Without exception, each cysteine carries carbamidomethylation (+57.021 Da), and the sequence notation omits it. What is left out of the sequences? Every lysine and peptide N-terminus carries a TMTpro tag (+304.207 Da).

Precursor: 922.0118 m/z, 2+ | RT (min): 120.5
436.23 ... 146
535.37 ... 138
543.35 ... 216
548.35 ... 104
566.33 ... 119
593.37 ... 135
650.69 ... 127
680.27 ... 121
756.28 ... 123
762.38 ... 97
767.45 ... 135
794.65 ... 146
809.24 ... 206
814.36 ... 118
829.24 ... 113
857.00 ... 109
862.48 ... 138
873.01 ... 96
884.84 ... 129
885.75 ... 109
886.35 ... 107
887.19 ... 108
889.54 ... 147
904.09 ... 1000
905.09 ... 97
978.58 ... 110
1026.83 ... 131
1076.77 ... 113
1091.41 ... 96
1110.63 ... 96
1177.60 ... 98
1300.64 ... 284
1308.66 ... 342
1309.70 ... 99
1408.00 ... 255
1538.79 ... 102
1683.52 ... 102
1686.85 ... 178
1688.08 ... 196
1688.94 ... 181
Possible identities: {"MVMTLTFGDVVAVR": 0.90}
Elemental formula: C76[13C]7H140N18[15N]2O22S2; Calculated monoisotopic mass: 1842.0068 Da; Precursor error: +1.2 ppm; Bonds covered: 5 of 13; Protein match: Fatty acid-binding protein, brain (FABP7, O15540); Order taken from the database: L5-D9, V10-R14
Identified fragments:
436.23 b1
535.37 b2
543.35 y5
767.45 b4
862.48 y8 or b5-H2O
1110.63 b7-H2O
1177.60 y11
1300.64 b9
1308.66 y12
1309.70 y12 M+1

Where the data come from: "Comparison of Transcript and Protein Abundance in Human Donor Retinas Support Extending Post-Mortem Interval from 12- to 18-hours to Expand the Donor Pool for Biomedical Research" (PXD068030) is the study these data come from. Source species: Homo sapiens. Experimental condition: material: retina (macular punch inferior to fovea); mixed in multiplex: post-mortem interval 12 h and 18 h, 7 donors; fraction: high pH fraction 33% acetonitrile. Cleavage enzyme: trypsin. These are CID spectra acquired on Orbitrap Eclipse. MS2 resolution: low (0.5 m/z tolerance).